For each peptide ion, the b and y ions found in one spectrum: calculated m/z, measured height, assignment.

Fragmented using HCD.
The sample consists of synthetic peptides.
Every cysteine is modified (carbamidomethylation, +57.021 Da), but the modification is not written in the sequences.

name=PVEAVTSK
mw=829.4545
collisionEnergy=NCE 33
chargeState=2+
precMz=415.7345
Product m/z	height [%]	Annotation
147.113	41.0	y1
197.128	48.0	b2
234.145	57.0	y2
326.171	27.0	b3
335.193	100.0	y3
397.208	32.0	b4
434.261	28.0	y4
496.277	5.0	b5
505.298	36.0	y5
634.341	95.0	y6
733.409	61.0	y7

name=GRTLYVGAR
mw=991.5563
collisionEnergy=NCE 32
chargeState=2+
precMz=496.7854
Product m/z	height [%]	Annotation
175.119	100.0	y1
214.130	21.0	b2
246.156	3.0	y2
303.178	22.0	y3
315.178	5.0	b3
374.211	5.0	b7 2+
402.246	22.0	y4
428.262	5.0	b4
565.309	47.0	y5
591.325	25.0	b5
678.393	23.0	y6
690.393	19.0	b6
747.415	19.0	b7
779.441	50.0	y7
818.452	29.0	b8

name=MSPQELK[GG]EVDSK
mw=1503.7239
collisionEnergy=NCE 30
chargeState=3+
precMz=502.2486
Product m/z	height [%]	Annotation
147.113	8.0	y1
219.080	26.0	b2
234.145	41.0	y2
349.172	13.0	y3
410.214	4.0	y6 2+
444.191	1.0	b4
448.240	11.0	y4
466.756	4.0	y7 2+
573.234	3.0	b5
577.283	23.0	y5
595.307	3.0	y9 2+
643.833	100.0	y10 2+
686.318	1.0	b6
687.349	29.0	y11 2+
819.421	12.0	y6
932.505	7.0	y7
1061.547	12.0	y8
1189.606	3.0	y9

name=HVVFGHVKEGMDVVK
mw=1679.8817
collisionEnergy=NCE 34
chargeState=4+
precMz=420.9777
Product m/z	height [%]	Annotation
147.113	82.0	y1
173.128	2.0	y3 2+
237.135	100.0	b2
246.181	57.0	y2
296.162	4.0	y5 2+
336.203	44.0	b3
339.180	36.0	b6 2+
345.191	1.0	b9 3+
345.250	18.0	y3
364.198	3.0	b10 3+
381.206	6.0	y10 3+
388.714	7.0	b7 2+
446.220	16.0	b12 3+
452.761	5.0	b8 2+
453.242	6.0	y8 2+
460.277	35.0	y4
483.271	8.0	b4
502.776	3.0	y9 2+
517.283	4.0	b9 2+
540.293	47.0	b5
545.793	7.0	b10 2+
571.305	5.0	y10 2+
591.317	5.0	y5
599.816	4.0	y11 2+
611.313	4.0	b11 2+
648.339	8.0	y6
668.827	21.0	b12 2+
673.350	7.0	y12 2+
677.352	16.0	b6
722.884	3.0	y13 2+
776.420	9.0	b7
777.381	14.0	y7
905.476	10.0	y8
1004.544	3.0	y9

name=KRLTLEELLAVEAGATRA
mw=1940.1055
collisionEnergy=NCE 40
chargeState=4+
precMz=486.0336
Product m/z	height [%]	Annotation
209.624	1.0	y4 2+
246.156	4.0	y2
273.653	3.0	y6 2+
285.203	2.0	b2
347.204	27.0	y3
371.235	3.0	b6 2+
398.287	1.0	b3
418.241	18.0	y4
435.756	16.0	b7 2+
475.262	100.0	y5
492.298	34.0	b8 2+
499.335	2.0	b4
546.299	55.0	y6
548.840	14.0	b9 2+
584.358	12.0	b10 2+
612.419	4.0	b5
633.893	2.0	b11 2+
675.342	22.0	y7
741.462	6.0	b6
774.410	2.0	y8
870.504	13.0	b7
983.588	15.0	b8
1096.672	3.0	b9
1167.710	5.0	b10